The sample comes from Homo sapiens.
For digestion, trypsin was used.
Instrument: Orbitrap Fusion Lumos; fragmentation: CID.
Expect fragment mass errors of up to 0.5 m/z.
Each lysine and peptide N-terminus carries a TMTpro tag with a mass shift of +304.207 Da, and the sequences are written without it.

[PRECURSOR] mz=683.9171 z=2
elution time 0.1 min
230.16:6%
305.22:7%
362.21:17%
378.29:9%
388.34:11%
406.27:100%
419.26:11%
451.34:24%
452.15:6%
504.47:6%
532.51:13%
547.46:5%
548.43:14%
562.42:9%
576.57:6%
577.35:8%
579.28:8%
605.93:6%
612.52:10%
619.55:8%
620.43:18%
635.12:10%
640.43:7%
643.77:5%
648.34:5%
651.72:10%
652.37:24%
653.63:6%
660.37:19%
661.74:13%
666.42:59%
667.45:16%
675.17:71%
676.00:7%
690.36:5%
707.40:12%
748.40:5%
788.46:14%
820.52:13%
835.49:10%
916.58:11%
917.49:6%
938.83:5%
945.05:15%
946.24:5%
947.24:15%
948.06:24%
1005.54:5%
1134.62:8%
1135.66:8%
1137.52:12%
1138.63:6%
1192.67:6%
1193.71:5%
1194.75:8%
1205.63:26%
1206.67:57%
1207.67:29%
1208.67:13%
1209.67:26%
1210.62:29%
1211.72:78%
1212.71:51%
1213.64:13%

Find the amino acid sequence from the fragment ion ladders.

The precursor ion at m/z 683.9171 carries charge 2+, so its neutral mass is 1365.820 Da.

y series (read from the C-terminus; start 19.018, water plus a proton):
y1 451.34: +432.32 = K(+304.21)
y2 579.28: +127.94 = Q
y3 707.40: +128.12 = Q
y4 835.49: +128.09 = Q
y6 1005.54: +170.05 = a gap that fits A + V, or G + L/I (order open)
Difference between MH+ and the last y ion: 361.29 = G with the terminal +304.21

Stepping through the b ions from the N-terminus, beginning from a proton (1.007):
b1 362.21: +361.20 = G with the terminal +304.21
b2 419.26: +57.05 = G
b4 660.37: +241.11 = a gap that fits L/I + Q (order open)
b5 788.46: +128.09 = Q
b6 916.58: +128.12 = Q
Interval from the last b ion to the full peptide (MH+ less H2O): 432.24 = K(+304.21)

Between the cleavages of b 419.26 and y 835.49, by the precursor mass: 113.08 = L/I

GGLQQQK matches; calculated mass 1365.823 Da. Note that the steps do not separate L from I.

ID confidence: high
Peak annotations: 451.34 y1, 579.28 y2, 707.40 y3, 835.49 y4, 1005.54 y6, 362.21 b1, 419.26 b2, 660.37 b4, 788.46 b5, 916.58 b6, 562.42 y2-NH3, 690.36 y3-NH3, 504.47 a3, 675.17 precursor-H2O++, 452.15 y1 13C, 917.49 b6 13C